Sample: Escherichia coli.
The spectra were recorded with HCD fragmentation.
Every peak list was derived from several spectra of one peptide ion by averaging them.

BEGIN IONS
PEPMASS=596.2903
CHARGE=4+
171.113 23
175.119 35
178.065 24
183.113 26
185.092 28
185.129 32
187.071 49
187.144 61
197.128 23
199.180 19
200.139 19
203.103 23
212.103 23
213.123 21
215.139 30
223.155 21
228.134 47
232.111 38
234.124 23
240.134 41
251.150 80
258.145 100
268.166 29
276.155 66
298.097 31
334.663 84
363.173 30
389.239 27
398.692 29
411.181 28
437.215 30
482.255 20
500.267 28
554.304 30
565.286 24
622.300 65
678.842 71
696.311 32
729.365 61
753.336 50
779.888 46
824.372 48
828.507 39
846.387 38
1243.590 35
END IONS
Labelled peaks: 258.145 [y2-H2O] | 251.150 [int. LH] | 678.842 [y10++] | 276.155 [y2] | 622.300 [y9++] | 729.365 [y11++] | 187.144 [int. TL-CO] | 753.336 [b7] | 187.071 [b2] | 824.372 [b8] | 228.134 [int. VGA] | 779.888 [y12++] | 1243.590 [y9] | 696.311 [b6] | 298.097 [int. HC[Carbamidomethyl]] | 215.139 [int. TL] | 437.215 [b4] | 411.181 [int. LHC[Carbamidomethyl]] | 500.267 [y7++] | 185.092 [int. TT-H2O] | 389.239 [y3] | 197.128 [int. TL-H2O] | 203.103 [int. TT] | 223.155 [int. LH-CO]
What it could be: {"GELHC[Carbamidomethyl]VGATTLDEYRQYIEK": 0.99}
Modifications: carbamidomethylation on C5
Monoisotopic mass: 2381.1322 Da
Explained intensity: 63%
Cleavages seen: 11 of 19
Source protein: Chaperone protein ClpB (clpB, P63284)
Residues: 306-325
Protein's organism: Escherichia coli